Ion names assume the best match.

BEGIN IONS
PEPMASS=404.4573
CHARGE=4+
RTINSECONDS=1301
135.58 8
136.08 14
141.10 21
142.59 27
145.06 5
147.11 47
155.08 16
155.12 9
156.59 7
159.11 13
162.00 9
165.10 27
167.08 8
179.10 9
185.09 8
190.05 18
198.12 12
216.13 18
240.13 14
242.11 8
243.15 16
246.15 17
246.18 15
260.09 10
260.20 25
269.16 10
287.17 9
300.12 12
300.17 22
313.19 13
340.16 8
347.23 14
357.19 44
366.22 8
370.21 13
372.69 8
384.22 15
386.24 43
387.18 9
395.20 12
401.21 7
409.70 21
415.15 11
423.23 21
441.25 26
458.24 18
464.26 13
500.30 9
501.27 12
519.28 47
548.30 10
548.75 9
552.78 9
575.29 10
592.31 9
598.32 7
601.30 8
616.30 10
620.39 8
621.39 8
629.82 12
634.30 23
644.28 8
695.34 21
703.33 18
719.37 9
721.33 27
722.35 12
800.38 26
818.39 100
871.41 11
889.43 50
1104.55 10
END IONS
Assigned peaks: 145.06 [int. GS]; 147.11 [y1]; 155.08 [int. GP]; 167.08 [int. PS-H2O]; 179.10 [b2++]; 185.09 [int. PS]; 198.12 [int. SK-H2O]; 216.13 [int. SK]; 242.11 [int. GPS]; 260.09 [int. DGS]; 260.20 [y2]; 269.16 [int. SKA-H2O]; 287.17 [int. SKA]; 300.12 [int. PSD]; 300.17 [int. K[GG]G]; 313.19 [int. PSK]; 340.16 [b2-NH3]; 347.23 [y3]; 357.19 [b2]; 370.21 [int. GPSK]; 384.22 [int. PSKA]; 386.24 [y4-H2O]; 401.21 [y12+++]; 409.70 [y8++]; 415.15 [int. PSDD]; 501.27 [y5-H2O]; 519.28 [y5]; 552.78 [y11++]; 601.30 [y12++]; 616.30 [y6-H2O]; 629.82 [y13++]; 634.30 [y6]; 703.33 [y7-H2O]; 721.33 [y7]; 800.38 [y8-H2O]; 818.39 [y8]; 871.41 [y9-H2O]; 889.43 [y9]; 1104.55 [y11]
Assignment: NK[GG]GPSKAPSDDGSLK
Estimated probability: 99%
Matched intensity: 63%; Source protein: Unconventional myosin-XVIIIa (Myo18a, Q9JMH9); Location: 1986-2000; Order taken from the database: N1-K2, S5-K6, D11-G12

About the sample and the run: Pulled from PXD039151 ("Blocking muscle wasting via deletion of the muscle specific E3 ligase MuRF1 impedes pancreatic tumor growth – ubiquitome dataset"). This sample is of Mus musculus origin. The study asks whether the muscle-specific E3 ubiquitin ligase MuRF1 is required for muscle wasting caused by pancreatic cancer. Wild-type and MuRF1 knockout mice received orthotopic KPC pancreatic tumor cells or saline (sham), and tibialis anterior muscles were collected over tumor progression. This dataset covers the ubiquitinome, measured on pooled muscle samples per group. Conditions of this sample: material: tibialis anterior muscle (pooled); extract: diGly (K-ε-GG) ubiquitin remnant peptide enrichment. The protein sample was treated with trypsin for digestion. Mass spectrometer: Orbitrap Fusion Lumos. Fragmentation method: HCD.